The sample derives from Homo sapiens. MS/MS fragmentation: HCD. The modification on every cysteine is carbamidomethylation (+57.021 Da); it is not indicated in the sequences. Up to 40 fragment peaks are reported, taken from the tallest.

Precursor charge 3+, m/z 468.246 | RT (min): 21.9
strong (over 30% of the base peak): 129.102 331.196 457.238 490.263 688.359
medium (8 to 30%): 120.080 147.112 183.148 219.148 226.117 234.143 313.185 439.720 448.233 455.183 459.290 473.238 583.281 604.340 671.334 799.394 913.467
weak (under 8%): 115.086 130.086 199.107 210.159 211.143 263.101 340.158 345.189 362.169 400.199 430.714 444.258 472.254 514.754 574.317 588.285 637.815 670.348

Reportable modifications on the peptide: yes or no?
No, nothing to report.

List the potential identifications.
KVFDPQNDKPSK, 99%

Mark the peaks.
y1 147.112; y2 234.143; y3 331.196; y4 459.290; y5 574.317; y6 688.359; y8 913.467; y8(2+) 457.238; y9(2+) 514.754; y10(2+) 588.285; y11(2+) 637.815; b4 490.263; y1-H2O 129.102; y1-NH3 130.086; y3-H2O 313.185; y6-H2O 670.348; y6-NH3 671.334; y7-NH3 799.394; y7-NH3(2+) 400.199; y8-H2O(2+) 448.233; b2-H2O 210.159; b2-NH3 211.143; b4-H2O 472.254; b4-NH3 473.238; PQ internal 226.117; FD internal 263.101; PQN internal 340.158; VFD internal 362.169; DPQN internal 455.183; PQNDK internal 583.281; Imm-F 120.080

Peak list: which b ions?
b4.

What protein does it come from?
Actin-related protein 2/3 complex subunit 3 (ARPC3, O15145), residues 147 to 158.

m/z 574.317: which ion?
The peak at m/z 574.317 is y5: the last 5 residues (DKPSK), charge 1+.